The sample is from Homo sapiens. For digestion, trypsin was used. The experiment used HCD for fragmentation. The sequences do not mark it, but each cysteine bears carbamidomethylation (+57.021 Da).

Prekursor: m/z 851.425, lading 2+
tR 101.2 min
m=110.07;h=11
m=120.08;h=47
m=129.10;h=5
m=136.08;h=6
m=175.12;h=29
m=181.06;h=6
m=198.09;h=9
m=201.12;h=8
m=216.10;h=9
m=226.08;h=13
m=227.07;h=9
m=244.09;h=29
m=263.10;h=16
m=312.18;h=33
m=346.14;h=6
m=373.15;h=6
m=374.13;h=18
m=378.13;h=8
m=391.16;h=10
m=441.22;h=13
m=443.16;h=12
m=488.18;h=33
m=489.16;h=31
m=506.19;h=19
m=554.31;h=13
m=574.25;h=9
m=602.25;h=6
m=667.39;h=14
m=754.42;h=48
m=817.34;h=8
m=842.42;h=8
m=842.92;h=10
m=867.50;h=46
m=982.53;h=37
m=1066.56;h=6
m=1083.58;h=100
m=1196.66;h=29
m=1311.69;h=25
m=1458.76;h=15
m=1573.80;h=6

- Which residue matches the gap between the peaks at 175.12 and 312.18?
  Observed difference: 137.06. Matching residue: histidine (H). Residue mass: 137.06.

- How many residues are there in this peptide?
  Residues: 14.

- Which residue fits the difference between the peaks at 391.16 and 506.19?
  It works out to 115.03, which fits asparagine (N) with deamidation (residue mass 115.03).

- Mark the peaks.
  110.07 is imm. H, 120.08 is imm. F, 175.12 is y1, 201.12 is IS internal, 216.10 is a2, 226.08 is b2-H2O, 227.07 is b2-NH3, 244.09 is b2, 263.10 is DF internal, 312.18 is y2, 373.15 is b3-H2O, 374.13 is b3-NH3, 378.13 is DFN[+0.9840] internal, 391.16 is b3, 441.22 is y3, 488.18 is b4-H2O, 489.16 is b4-NH3, 506.19 is b4, 554.31 is y4, 602.25 is b5-NH3, 667.39 is y5, 754.42 is y6, 817.34 is b7-H2O, 842.42 is parent-H2O++, 842.92 is parent-H2O++ M+1, 867.50 is y7, 982.53 is y8, 1066.56 is y9-NH3, 1083.58 is y9, 1196.66 is y10, 1311.69 is y11, 1458.76 is y12, 1573.80 is y13

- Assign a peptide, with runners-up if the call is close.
  QDFN[+0.9840]ITDISLLEHR, probability 0.99

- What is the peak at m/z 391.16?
  m/z 391.16 is identified as b3, representing the first 3 residues (QDF), charge 1+.

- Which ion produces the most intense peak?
  That peak, m/z 1083.58, is y9: the last 9 residues (TDISLLEHR), charge 1+.

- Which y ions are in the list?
  y1, y2, y3, y4, y5, y6, y7, y8, y9, y10, y11, y12 and y13.